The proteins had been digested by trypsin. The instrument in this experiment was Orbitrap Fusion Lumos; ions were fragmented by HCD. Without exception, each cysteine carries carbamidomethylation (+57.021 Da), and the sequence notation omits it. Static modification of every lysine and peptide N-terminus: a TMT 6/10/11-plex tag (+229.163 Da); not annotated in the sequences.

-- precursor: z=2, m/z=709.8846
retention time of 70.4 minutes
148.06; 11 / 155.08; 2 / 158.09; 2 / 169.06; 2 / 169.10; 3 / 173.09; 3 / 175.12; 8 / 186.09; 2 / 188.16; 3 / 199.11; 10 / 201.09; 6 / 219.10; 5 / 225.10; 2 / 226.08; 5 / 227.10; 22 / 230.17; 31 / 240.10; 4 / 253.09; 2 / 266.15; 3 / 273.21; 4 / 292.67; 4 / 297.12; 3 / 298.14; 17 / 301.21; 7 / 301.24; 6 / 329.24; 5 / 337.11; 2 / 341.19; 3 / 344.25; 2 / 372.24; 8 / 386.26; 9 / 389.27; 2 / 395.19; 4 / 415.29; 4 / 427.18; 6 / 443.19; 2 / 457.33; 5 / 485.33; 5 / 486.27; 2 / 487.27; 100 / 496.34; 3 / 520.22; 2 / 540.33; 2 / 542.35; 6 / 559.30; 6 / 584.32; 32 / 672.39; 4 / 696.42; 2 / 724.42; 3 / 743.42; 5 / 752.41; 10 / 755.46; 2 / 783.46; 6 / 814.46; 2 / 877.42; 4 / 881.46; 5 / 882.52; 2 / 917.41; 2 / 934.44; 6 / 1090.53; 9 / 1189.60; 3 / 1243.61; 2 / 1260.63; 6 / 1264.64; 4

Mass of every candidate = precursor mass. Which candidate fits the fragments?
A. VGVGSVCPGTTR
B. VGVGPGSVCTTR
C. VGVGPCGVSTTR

Select B (VGVGPGSVCTTR).

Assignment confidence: 99%
Labelled peaks: 175.12 (y1+); 877.42 (y8+); 934.44 (y9+); 1090.53 (y11+); 329.24 (b1+); 386.26 (b2+); 485.33 (b3+); 542.35 (b4+); 696.42 (b6+); 783.46 (b7+); 882.52 (b8+); 158.09 (y1-NH3+); 520.22 (y4-NH3+); 917.41 (y9-NH3+); 301.24 (a1+); 457.33 (a3+); 755.46 (a7+); 230.17 (tag ion)
Likely co-fragmented peptide: AADPPAENSSAPEAEQGGAE (3+, m/z 709.66): 148.06 (y1+); 219.10 (y2+); 372.24 (b2+); 487.27 (b3+); 584.32 (b4+); 752.41 (b6+); 881.46 (b7+)